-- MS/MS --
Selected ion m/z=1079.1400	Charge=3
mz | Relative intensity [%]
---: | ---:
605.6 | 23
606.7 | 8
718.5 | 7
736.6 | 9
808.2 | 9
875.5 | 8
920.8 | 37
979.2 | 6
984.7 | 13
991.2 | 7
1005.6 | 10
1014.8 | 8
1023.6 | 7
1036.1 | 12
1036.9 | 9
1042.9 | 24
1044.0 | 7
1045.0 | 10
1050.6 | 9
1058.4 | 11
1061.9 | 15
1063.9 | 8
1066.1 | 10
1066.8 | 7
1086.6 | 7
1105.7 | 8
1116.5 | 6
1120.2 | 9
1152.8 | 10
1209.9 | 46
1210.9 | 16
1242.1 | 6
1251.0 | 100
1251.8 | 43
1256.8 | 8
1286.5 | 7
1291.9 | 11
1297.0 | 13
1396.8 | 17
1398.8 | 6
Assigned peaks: 605.6 (y17++) | 718.5 (b8-H2O) | 736.6 (b8) | 808.2 (y22++) | 875.5 (b19++) | 920.8 (y25++) | 984.7 (y14) | 1005.6 (b11) | 1042.9 (y27++) | 1209.9 (y17) | 1210.9 (y17 13C) | 1251.0 (y31++) | 1286.5 (y32++) | 1396.8 (b14)
Best candidate: MYQGAGGAPGDM(ox)PM(ox)PGAGAGGYPGAGGGGAGAGAGAGPK - 0.55; else anything else - 0.45

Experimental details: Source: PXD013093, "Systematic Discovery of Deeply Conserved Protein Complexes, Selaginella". organism=Selaginella moellendorffii. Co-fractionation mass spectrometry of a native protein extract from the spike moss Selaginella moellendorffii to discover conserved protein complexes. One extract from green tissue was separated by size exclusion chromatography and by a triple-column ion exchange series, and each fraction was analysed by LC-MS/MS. Recorded for this sample: run type: fraction series; material: green tissue; extract: native protein extract, size exclusion chromatography; fraction: SEC fraction 26. Cleaved with trypsin. Acquisition was done on Orbitrap Fusion Lumos. Fragment masses are of low resolution, good to about 0.5 m/z.